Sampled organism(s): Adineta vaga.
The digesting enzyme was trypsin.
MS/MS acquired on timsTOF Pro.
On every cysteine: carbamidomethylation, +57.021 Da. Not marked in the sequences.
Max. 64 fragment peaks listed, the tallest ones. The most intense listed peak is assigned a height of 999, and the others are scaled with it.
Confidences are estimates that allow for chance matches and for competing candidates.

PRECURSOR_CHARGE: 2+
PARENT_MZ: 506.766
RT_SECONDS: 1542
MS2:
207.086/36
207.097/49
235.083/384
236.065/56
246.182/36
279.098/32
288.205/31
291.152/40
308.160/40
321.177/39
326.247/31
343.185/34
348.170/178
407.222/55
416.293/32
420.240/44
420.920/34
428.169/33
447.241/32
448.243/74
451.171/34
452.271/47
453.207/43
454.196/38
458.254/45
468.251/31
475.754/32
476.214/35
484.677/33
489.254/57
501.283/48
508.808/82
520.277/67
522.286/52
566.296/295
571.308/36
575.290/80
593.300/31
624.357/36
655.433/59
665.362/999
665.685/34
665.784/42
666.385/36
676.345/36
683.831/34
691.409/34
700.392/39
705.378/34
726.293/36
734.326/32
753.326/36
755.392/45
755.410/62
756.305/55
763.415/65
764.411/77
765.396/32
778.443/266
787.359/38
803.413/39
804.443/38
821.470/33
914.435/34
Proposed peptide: D(-h2o)HIVLYDR (very likely, 90%)
Modified residues: dehydration on D1
Formula: C46H69N13O13
Theoretical neutral mass: 1011.5138 Da
Matched intensity: 50%
Bond coverage: 5 of 7
Observed mass: 1011.517 Da
Order not fixed by the main ion series: Y6-R8
Fragment annotation: 207.086 a2, 235.083 b2, 279.098 int. YD, 348.170 b3, 447.241 b4, 453.207 y3, 458.254 y7++, 566.296 y4, 665.362 y5, 705.378 b6-H2O, 778.443 y6